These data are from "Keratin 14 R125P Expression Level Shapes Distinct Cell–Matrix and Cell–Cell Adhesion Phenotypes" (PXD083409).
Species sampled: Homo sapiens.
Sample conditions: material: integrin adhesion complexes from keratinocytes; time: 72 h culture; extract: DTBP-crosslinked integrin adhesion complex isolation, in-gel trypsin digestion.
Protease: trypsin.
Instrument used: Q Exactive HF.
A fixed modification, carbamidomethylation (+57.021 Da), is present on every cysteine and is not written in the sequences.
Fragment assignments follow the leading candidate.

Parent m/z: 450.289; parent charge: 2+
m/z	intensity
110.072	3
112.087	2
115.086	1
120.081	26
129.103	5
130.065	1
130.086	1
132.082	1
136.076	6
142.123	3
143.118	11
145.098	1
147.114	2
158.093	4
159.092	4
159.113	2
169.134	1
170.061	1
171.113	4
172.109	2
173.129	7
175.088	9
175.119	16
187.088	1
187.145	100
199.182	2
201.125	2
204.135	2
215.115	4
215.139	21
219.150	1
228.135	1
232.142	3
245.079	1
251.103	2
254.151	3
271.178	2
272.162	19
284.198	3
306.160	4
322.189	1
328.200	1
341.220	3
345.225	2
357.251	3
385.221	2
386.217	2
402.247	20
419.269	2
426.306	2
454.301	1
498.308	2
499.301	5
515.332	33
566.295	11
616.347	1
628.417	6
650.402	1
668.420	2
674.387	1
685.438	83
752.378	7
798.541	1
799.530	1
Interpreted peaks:
- a2, 187.145
- y7, 685.438
- y5, 515.332
- b2, 215.139
- y4, 402.247
- b3, 272.162
- y1, 175.119
- internal LG-CO, 143.118
- y6, 628.417
- internal LG, 171.113
- y2-NH3, 215.115
- y1-NH3, 158.093
- y2, 232.142
- b3-H2O, 254.151
- internal LGI, 284.198
- internal GILG, 341.220
- y5-NH3, 498.308
- Imm-R-NH3, 112.087
- y4-NH3, 385.221
- y3, 345.225
- internal GLG, 228.135
- y3-NH3, 328.200
Best candidate: TLGILGLGR (very likely) / TLGIIGLGR (long shot)
Mods: none
Formula: C40H74N12O11
Calculated monoisotopic mass: 898.5600 Da
Explained intensity: 72%
Bond coverage: 7 of 8
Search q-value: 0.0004
Measured neutral mass: 898.563 Da